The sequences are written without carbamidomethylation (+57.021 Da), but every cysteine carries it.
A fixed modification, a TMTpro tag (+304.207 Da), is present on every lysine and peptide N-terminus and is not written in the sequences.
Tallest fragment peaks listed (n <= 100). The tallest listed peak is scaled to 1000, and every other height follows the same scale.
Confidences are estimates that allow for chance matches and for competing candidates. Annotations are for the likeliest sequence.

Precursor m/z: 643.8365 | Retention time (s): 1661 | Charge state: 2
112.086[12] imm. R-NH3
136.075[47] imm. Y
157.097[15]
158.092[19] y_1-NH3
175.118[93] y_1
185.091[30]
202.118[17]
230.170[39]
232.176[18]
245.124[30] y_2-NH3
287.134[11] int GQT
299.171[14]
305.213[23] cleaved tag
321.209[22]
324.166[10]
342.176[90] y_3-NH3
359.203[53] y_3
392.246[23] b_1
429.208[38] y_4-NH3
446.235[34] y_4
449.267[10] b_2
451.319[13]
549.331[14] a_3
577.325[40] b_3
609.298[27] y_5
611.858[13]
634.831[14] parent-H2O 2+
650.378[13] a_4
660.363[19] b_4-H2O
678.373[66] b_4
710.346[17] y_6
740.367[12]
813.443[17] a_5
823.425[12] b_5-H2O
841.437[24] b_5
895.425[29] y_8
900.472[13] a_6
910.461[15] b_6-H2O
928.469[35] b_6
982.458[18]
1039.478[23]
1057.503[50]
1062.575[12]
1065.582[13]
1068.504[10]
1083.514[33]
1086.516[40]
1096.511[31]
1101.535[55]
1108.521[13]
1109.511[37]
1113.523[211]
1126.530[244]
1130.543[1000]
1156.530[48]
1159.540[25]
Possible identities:
- SGQTYSPSR: 0.99
Calculated monoisotopic mass: 1285.6587 Da
Intensity explained: 29%
From protein: ATPase WRNIP1 (Wrnip1, Q91XU0)
Residues: 460-468
Measured neutral mass: 1285.658 Da
Order not fixed by the main ion series: P7-S8

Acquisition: Species: Mus musculus. Sample details: material: chondrocytes; extract: total protein (unenriched); fraction: 07. The digestion used trypsin. The instrument used was Orbitrap Fusion Lumos.